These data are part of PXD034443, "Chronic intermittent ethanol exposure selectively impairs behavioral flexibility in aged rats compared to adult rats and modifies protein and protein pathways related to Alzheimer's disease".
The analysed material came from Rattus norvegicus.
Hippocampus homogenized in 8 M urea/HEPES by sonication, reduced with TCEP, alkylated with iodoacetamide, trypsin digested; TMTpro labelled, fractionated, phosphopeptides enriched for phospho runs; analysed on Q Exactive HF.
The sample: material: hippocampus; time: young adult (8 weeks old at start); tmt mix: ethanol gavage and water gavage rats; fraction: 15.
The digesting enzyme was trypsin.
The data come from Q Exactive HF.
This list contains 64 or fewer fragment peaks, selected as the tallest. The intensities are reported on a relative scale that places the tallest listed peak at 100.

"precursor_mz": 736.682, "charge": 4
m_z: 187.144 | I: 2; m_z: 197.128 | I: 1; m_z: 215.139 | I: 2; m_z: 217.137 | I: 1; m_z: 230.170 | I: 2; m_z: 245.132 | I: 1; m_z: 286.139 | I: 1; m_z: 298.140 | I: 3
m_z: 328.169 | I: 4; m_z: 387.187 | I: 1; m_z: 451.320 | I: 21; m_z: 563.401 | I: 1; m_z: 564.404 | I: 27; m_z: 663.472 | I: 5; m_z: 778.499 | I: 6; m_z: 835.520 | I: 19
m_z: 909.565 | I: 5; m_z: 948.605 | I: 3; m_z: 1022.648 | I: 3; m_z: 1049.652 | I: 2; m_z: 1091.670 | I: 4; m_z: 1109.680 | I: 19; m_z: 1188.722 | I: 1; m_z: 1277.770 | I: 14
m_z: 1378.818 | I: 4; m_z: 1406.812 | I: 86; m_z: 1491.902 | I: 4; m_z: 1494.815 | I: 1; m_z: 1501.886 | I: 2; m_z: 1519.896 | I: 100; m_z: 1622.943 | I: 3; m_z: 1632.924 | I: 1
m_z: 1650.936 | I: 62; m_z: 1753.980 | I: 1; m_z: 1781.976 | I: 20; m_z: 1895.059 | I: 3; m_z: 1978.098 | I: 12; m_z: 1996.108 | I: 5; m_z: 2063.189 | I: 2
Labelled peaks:
internal LT-CO	187.144
internal LT-H2O	197.128
internal LT	215.139
internal LM-CO	217.137
internal LM	245.132
internal GDL	286.139
internal PAE	298.140
internal TIGD	387.187
y1	451.320
y2	564.404
y3	663.472
y4	778.499
y5	835.520
b3	909.565
y6	948.605
b4	1022.648
y7	1049.652
b5-H2O	1091.670
b5	1109.680
b6-H2O	1188.722
b7	1277.770
a8	1378.818
b8	1406.812
a9	1491.902
b9-H2O	1501.886
b9	1519.896
a10	1622.943
b10-H2O	1632.924
b10	1650.936
a11	1753.980
b11	1781.976
b12	1895.059
b13-H2O	1978.098
b13	1996.108
Best candidate: (tmtpro)-K(tmtpro)GDLSPAELMMLTIGDVIK(tmtpro)
P(correct): 99%
Mods: a TMTpro tag on the N-terminus, a TMTpro tag on K1 and a TMTpro tag on K19
Elemental formula: C113[13C]21H230N24[15N]6O37S2
Calculated monoisotopic mass: 2942.7006 Da